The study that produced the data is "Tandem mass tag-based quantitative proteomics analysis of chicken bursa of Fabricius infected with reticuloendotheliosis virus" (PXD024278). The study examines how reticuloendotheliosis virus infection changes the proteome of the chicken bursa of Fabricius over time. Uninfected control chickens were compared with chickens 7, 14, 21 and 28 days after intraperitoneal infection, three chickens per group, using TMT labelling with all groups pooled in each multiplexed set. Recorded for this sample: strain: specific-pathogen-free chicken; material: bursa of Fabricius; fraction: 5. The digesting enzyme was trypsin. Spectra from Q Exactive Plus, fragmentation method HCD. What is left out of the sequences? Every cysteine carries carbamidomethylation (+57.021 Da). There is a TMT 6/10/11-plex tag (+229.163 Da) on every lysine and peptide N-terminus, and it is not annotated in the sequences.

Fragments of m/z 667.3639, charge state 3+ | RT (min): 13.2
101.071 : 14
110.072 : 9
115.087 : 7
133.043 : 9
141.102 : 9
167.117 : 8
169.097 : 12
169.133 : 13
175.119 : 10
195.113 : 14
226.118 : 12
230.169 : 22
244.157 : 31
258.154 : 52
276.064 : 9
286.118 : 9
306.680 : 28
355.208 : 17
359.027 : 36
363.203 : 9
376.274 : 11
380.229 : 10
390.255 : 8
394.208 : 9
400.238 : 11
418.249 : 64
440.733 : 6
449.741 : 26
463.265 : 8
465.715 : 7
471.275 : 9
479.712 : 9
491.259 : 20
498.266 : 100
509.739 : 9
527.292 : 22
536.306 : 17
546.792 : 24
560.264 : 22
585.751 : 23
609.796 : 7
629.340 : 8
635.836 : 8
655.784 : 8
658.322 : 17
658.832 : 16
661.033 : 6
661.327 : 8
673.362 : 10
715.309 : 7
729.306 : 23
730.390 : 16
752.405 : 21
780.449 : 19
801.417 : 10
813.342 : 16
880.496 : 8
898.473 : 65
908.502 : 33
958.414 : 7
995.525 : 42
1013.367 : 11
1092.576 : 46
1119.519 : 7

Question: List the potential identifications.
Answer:
  STPPPAQPPPATGQTPAR | almost certain

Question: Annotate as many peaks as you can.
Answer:
imm(Q) 101.071
int. PA-CO 141.102
int. PP-CO 167.117
int. PA 169.097
y1+ 175.119
int. PP 195.113
int. QP 226.118
tag ion 230.169
int. PPPA 363.203
a2+ 390.255
int. PPAQ 394.208
b2-H2O+ 400.238
b2+ 418.249
y9-H2O++ 440.733
y9++ 449.741
int. PPPAQ 491.259
y10++ 498.266
y11++ 546.792
y6+ 629.340
y7+ 730.390
b6+ 780.449
y8+ 801.417
y9+ 898.473
b7+ 908.502
y10+ 995.525
y11+ 1092.576

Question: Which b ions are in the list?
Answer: b2, b6 and b7.

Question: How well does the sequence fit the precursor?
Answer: Error +0.4 ppm vs. calculated m/z 667.3636.